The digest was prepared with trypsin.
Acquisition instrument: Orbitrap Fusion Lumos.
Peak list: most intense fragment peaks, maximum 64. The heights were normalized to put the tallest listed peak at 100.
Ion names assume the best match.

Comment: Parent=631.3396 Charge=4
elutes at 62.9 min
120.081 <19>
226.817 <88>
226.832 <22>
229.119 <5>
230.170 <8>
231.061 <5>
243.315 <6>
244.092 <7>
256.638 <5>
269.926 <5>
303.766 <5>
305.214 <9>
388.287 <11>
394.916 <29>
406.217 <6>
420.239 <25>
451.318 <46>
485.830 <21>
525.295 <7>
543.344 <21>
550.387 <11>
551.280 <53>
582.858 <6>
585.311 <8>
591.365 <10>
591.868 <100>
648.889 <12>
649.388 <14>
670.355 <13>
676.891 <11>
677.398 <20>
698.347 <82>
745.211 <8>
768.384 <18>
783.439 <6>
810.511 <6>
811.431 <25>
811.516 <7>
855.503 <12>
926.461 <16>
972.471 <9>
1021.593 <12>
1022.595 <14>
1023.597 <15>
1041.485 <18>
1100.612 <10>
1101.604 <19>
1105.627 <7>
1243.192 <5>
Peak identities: y1 = 451.32, y3^2 = 485.83, y4^2 = 543.34, y5^2 = 591.87, y5^3 = 394.92, y6^2 = 648.89, y7^2 = 677.40, b1 = 420.24, b2 = 551.28, b3 = 698.35, b4 = 811.43, b5 = 926.46, b6 = 1041.49, y5-H2O^2 = 582.86, a3 = 670.36, a4 = 783.44, internal-LD = 229.12, internal-DD = 231.06, internal-DQ = 244.09, imm. F = 120.08, whole tag = 305.21, y6^2 isotope = 649.39
Call: (tmtpro)-DMFLDDQGNPDSK(tmtpro)K(tmtpro) (high)
Chemical formula: C91[13C]21H179N21[15N]6O35S
Precursor error: -0.4 ppm
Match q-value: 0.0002
Order taken from the database: S12-K13